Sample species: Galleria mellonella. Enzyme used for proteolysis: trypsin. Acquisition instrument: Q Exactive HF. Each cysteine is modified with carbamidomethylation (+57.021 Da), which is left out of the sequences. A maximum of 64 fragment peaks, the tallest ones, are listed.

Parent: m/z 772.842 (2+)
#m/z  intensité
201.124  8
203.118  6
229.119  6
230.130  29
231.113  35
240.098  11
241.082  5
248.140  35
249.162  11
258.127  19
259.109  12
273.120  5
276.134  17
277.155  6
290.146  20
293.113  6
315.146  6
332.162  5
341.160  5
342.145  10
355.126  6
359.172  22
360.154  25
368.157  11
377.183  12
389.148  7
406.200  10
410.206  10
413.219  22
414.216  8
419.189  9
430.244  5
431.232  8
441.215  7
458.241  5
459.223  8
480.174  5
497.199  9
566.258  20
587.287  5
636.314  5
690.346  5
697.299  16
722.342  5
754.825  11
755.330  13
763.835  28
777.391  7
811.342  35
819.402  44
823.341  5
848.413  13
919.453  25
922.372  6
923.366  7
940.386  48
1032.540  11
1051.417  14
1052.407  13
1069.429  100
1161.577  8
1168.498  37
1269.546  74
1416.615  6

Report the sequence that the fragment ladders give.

For the precursor at m/z 772.842 in charge state 2+, the neutral mass is 1543.669 Da.

y series, C-terminal residue first, counted from water plus a proton (19.018):
y2 290.146: +271.128 = a gap that may be D + R (this step gives no order)
y3 419.189: +129.043 = E
y4 566.258: +147.069 = F
y5 697.299: +131.041 = M
y6 811.342: +114.043 = N
y7 940.386: +129.044 = E
y8 1069.429: +129.043 = E
y9 1168.498: +99.069 = V
y10 1269.546: +101.048 = T
y11 1416.615: +147.069 = F
Step from the final y ion to the whole peptide (MH+): 128.06 = Q

b series, read from the N-terminus, beginning at a proton (1.007):
b2 276.134: +275.127 = a gap that may be F + Q, or K + M(+15.99) (this step gives no order)
b3 377.183: +101.049 = T

What the steps support is QFTVEENMFE<271.128>; they leave the rest open.

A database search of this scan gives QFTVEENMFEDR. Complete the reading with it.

271.128 = DR (calculated 271.128)
Peptide mass: 1543.661 Da (calculated).

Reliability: 99%
Marked peaks: 1069.429 is y8+, 1269.546 is y10+, 940.386 is y7+, 1168.498 is y9+, 248.140 is a2+, 811.342 is y6+, 763.835 is prec-H2O++, 360.154 is b3-NH3+, 359.172 is b3-H2O+, 566.258 is y4+, 290.146 is y2+, 258.127 is b2-H2O+, 276.134 is b2+, 697.299 is y5+, 1051.417 is y8-H2O+, 1052.407 is y8-NH3+, 259.109 is b2-NH3+, 377.183 is b3+, 419.189 is y3+, 201.124 is TV internal, 459.223 is b4-NH3+, 923.366 is y7-NH3+, 229.119 is VE internal, 1416.615 is y11+, 922.372 is y7-H2O+, 458.241 is b4-H2O+, 273.120 is y2-NH3+, 587.287 is b5-H2O+